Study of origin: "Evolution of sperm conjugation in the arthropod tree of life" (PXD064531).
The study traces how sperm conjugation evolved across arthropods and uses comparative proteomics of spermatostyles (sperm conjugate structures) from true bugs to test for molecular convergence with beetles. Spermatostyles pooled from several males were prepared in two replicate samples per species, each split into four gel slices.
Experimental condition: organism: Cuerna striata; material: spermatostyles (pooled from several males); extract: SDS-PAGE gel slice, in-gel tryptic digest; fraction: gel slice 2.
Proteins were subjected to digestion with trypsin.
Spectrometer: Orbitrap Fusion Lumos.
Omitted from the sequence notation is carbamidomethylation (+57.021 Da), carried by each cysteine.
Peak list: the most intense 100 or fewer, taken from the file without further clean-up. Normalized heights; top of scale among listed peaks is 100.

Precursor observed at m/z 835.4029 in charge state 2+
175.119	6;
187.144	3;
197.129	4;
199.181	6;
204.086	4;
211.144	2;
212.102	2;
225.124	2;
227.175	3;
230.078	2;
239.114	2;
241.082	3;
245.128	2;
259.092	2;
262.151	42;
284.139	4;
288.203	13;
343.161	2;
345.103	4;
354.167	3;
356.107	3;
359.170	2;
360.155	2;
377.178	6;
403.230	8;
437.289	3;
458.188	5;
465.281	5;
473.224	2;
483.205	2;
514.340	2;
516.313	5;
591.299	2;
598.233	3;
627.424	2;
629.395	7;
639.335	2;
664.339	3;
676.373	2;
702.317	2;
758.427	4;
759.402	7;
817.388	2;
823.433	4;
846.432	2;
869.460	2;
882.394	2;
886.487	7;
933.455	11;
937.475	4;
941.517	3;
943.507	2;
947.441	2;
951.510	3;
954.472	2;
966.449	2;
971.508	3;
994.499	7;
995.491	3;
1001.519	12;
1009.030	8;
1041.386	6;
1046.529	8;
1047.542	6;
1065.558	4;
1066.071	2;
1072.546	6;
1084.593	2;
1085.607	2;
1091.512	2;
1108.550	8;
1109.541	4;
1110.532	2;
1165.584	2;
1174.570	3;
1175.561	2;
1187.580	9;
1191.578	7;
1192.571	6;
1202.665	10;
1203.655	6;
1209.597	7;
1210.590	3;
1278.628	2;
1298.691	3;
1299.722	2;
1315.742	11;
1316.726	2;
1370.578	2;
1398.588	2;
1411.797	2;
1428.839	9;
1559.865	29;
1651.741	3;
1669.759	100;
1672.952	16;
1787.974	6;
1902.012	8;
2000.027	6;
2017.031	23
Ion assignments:
m/z 175.119: y1+
m/z 197.129: a2+
m/z 225.124: b2+
m/z 288.203: y2+
m/z 354.167: b3+
m/z 403.230: y3+
m/z 483.205: b4+
m/z 516.313: y4+
m/z 598.233: b5+
m/z 629.395: y5+
m/z 758.427: y6+
m/z 869.460: y7-NH3+
m/z 886.487: y7+
m/z 1001.519: y8+
m/z 1041.386: b9+
m/z 1072.546: y9+
m/z 1187.580: y10+
Hits:
1. [-17.0265]-QIEEDADQEIIDLR | 99%
Modifications: cyclisation to pyroglutamate on the N-terminus
Formula: C70H112N18O29
Theoretical neutral mass: 1668.7843 Da
Backbone bonds with an ion: 12 of 13
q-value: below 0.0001
Protein: Uncharacterized protein (g.23177, A0A1B6F2U8)
Observed mass: 1668.791 Da